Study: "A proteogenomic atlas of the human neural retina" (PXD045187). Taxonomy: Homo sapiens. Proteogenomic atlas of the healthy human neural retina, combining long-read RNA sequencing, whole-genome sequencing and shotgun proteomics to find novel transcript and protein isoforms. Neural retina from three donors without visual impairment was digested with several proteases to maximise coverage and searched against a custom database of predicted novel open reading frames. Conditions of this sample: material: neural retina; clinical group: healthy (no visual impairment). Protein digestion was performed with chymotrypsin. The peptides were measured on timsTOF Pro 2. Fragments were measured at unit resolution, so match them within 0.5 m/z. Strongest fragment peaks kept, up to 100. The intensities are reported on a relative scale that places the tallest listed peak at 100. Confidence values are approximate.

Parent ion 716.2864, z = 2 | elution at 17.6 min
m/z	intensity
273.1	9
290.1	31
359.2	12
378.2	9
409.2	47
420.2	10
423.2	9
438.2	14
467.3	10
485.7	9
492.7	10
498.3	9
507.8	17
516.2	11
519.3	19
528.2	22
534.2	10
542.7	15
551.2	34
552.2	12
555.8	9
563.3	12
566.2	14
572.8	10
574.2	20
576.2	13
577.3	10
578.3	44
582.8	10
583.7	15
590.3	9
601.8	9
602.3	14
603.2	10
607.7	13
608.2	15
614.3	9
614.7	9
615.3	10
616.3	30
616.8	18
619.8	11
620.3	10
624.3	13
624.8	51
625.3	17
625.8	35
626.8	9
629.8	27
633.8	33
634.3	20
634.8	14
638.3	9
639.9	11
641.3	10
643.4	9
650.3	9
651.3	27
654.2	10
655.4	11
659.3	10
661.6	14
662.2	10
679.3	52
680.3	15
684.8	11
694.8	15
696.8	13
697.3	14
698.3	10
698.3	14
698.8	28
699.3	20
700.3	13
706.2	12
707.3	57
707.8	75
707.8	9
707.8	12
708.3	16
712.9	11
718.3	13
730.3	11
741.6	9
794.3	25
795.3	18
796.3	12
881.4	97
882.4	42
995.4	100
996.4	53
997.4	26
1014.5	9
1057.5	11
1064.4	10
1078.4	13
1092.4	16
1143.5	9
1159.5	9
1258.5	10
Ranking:
  SSDFNSDTHSSTF (99%)
Elemental formula: C59H82N16O26; Calculated mass: 1430.5586 Da; Precursor mass error: -0.3 ppm; Share of listed intensity explained: 37%; Cleavages seen: 8 of 12; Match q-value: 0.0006; From protein: Glyceraldehyde-3-phosphate dehydrogenase (GAPDH, P04406); Residues: 283-295; Organism: Homo sapiens; Termini: one end was not made by the enzyme
Assigned peaks: 290.1 [b3]; 409.2 [a4]; 423.2 [y4-18]; 534.2 [b5-17]; 551.2 [b5]; 552.2 [b5 isotope]; 578.3 [y5]; 620.3 [b6-18]; 633.8 [b12^2+]; 638.3 [b6]; 679.3 [y6]; 680.3 [y6 isotope]; 707.3 [p-18^2+]; 794.3 [y7]; 881.4 [y8]; 882.4 [y8 isotope]; 995.4 [y9]; 996.4 [y9 isotope]; 1078.4 [b10]